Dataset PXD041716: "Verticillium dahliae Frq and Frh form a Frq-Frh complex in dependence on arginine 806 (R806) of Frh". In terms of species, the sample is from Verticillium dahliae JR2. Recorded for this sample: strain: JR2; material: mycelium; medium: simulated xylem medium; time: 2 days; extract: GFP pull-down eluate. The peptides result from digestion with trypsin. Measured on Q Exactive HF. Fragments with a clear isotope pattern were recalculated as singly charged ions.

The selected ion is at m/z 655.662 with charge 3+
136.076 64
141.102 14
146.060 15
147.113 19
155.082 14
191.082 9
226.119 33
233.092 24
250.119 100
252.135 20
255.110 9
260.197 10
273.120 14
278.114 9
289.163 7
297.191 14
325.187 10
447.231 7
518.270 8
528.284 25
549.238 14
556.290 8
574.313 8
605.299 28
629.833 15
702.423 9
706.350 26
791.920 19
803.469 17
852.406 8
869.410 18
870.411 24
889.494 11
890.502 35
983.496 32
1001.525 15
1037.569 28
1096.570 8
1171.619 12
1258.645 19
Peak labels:
mz,ion
136.076,imm Y
983.496,b9
605.299,y6
706.350,y7
870.411,b8
869.410,y8
273.120,int. SGQ
255.110,int. SGQ-H2O
1096.570,b10
518.270,y5
852.406,b8-H2O
447.231,y4
Call: LDAHFQSALLYTSASGQR (0.90)
Modified residues: none
Formula: C86H133N25O28
Monoisotopic mass: 1963.9752 Da
Explained intensity: 31%
Cleavages seen: 7 of 17
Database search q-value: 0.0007
Observed mass: 1963.964 Da
Residues the ladder does not order: L1-A8, S15-R18